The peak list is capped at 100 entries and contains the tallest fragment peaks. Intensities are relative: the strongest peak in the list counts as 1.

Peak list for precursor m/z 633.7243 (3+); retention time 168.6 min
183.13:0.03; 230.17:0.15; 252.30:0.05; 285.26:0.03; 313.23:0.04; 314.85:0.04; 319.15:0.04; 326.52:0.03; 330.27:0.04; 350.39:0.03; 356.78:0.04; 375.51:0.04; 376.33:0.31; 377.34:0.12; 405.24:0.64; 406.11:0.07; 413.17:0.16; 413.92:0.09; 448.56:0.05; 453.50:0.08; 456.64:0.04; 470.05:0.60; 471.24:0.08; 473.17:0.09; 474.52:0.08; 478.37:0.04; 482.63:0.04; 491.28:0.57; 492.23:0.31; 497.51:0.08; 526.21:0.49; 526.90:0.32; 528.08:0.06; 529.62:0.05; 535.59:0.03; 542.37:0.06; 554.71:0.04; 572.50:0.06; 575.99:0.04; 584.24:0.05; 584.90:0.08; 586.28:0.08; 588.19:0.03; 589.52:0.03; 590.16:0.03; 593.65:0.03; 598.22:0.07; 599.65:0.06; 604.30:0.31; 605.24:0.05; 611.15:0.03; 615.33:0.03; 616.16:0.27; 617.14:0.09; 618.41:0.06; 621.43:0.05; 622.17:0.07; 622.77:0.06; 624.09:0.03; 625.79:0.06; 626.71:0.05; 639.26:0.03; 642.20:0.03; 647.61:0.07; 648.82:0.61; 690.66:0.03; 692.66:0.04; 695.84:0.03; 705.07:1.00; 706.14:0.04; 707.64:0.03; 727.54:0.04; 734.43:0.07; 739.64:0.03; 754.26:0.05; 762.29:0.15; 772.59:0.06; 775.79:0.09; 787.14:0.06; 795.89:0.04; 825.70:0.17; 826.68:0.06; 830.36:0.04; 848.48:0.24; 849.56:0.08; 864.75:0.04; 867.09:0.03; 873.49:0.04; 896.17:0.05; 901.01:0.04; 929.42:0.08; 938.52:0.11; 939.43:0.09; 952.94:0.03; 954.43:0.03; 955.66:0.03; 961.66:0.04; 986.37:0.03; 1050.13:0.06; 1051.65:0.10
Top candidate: [+229.1629]-IVQAIALLDELDK[+229.1629] (secure)
PTMs: a TMT 6/10/11-plex tag on the N-terminus and a TMT 6/10/11-plex tag on K13
Theoretical neutral mass: 1898.1494 Da
Error: +0.9 ppm
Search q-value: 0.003
Source protein: Nucleolar protein 58 (PAPYR_4660, A0ABQ8URK7)
Protein's organism: Paratrimastix pyriformis
Neutral mass: 1898.151 Da
Termini: one end was not made by the enzyme
Peak assignments: 705.07 b_11^2+ | 648.82 b_10^2+ | 470.05 b_7^2+ | 491.28 y_2 | 526.21 b_8^2+ | 604.30 y_3 | 376.33 y_1 | 848.48 y_5 | 825.70 b_6 | 413.17 b_6^2+ | 762.29 b_12^2+ | 938.52 b_7 | 1051.65 b_8 | 473.17 y_2-H2O or y_6-NH3^2+ | 849.56 y_5 iso1 | 542.37 a_3 | 826.68 b_6 iso1 | 605.24 y_3 iso1 | 961.66 y_6

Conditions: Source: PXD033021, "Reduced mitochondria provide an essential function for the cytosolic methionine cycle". Source organism: Paratrimastix pyriformis. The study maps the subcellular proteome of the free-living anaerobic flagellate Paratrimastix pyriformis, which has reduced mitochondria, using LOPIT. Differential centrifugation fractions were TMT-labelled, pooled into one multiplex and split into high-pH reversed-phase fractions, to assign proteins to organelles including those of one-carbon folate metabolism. Conditions of this sample: material: cells; tmt channels: differential centrifugation subcellular fractions (LOPIT). Protease for the digest: trypsin. Acquisition details: instrument Orbitrap Fusion, fragmentation CID. Fragment masses are of low resolution, good to about 0.5 m/z.